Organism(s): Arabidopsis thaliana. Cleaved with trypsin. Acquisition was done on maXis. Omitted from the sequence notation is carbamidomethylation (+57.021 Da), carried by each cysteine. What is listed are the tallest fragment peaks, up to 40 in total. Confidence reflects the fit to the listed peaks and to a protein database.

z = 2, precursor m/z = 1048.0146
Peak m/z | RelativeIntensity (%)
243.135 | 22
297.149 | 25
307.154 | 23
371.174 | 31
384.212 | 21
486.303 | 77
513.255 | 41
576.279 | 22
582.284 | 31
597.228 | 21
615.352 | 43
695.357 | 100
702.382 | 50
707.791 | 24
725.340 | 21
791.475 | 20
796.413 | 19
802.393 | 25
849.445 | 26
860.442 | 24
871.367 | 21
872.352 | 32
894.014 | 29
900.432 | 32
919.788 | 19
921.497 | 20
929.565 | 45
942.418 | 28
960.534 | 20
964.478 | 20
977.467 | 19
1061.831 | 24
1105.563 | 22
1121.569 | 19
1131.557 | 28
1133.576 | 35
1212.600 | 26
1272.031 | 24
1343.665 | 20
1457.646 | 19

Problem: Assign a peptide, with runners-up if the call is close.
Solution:
1) (ac)-VEIESLFDGVDFSEPLTR - 90%

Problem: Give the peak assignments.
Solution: a2 = 243.14, b3 = 384.21, y4 = 486.30, b4 = 513.26, b5-H2O = 582.28, y5 = 615.35, b6-H2O = 695.36, y6 = 702.38, y7 = 849.45, b7 = 860.44, y8 = 964.48, y17^2+ = 977.47, b10 = 1131.56

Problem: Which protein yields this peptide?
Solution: Heat shock 70 kDa protein BIP1 (BIP1, Q9LKR3), residues 313 to 330; number of other genes with the same peptide: 4.

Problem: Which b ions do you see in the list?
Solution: b3, b4, b7 and b10.